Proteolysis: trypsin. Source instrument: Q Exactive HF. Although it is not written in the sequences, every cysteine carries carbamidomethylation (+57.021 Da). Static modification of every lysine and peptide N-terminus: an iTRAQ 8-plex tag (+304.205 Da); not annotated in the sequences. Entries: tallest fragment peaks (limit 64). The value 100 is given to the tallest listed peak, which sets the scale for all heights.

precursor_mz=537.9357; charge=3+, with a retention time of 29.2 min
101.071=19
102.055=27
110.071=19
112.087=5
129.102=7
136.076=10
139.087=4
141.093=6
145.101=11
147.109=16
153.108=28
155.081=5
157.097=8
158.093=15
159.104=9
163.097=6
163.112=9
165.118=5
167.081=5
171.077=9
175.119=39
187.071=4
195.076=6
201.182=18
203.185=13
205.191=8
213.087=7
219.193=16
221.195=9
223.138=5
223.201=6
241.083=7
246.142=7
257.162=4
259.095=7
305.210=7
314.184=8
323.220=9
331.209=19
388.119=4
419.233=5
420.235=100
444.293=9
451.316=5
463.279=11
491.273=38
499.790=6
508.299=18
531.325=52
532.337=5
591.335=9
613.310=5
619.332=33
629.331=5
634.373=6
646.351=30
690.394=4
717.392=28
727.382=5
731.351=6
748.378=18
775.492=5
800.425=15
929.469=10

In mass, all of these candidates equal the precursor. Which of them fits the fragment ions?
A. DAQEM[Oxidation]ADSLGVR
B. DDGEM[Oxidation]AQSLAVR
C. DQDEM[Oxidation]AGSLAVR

The answer is DAQEM[Oxidation]ADSLGVR, option A. b and y ions with a match: 10 for A, 2 for B and 2 for C.

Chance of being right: 99%
Peaks accounted for:
* 175.119 = y1+
* 331.209 = y3+
* 444.293 = y4+
* 531.325 = y5+
* 646.351 = y6+
* 717.392 = y7+
* 420.235 = b1+
* 491.273 = b2+
* 619.332 = b3+
* 748.378 = b4+
* 158.093 = y1-NH3+
* 257.162 = y2-NH3+
* 314.184 = y3-NH3+
* 629.331 = y6-NH3+
* 800.425 = y8-CH4SO+
* 929.469 = y9-CH4SO+
* 731.351 = b4-NH3+
* 463.279 = a2+
* 591.335 = a3+
* 129.102 = int(GV-CO)
* 157.097 = int(GV)
* 187.071 = int(AD)
* 101.071 = immonium Q
* 102.055 = immonium E
* 112.087 = immonium R-NH3
* 305.210 = tag ion